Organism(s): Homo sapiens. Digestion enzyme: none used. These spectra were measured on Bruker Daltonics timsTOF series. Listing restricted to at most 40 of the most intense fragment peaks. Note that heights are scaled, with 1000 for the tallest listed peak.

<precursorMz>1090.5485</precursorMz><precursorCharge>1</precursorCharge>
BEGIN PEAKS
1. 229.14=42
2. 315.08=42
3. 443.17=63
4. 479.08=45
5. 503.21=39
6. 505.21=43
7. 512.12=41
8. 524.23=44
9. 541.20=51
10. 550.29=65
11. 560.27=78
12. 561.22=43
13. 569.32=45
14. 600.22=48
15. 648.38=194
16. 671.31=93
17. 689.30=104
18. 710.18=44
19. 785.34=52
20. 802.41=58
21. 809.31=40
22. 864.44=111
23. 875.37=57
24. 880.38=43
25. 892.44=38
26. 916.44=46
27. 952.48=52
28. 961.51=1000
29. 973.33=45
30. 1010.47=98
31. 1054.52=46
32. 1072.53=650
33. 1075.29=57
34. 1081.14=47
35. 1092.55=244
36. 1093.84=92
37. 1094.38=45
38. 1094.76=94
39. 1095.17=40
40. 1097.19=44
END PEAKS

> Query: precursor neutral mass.
Computed: 1089.541 Da. Method: (m/z − 1.00728) × 1.

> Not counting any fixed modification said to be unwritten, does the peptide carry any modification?
None.

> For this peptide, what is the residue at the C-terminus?
R = arginine.

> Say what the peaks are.
b4 = 443.17; b5-H2O = 524.23; int PSEVF = 560.27; y5 = 648.38; b6-H2O = 671.31; b6 = 689.30; b7 = 802.41; y7 = 864.44; b8 = 916.44; y8 = 961.51; parent-H2O = 1072.53

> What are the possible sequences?
1. EPSEVFINR: 0.99

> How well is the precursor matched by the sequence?
Compared with the calculated m/z (1090.5527), the error amounts to -3.9 ppm.

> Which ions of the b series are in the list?
b4, b6, b7 and b8.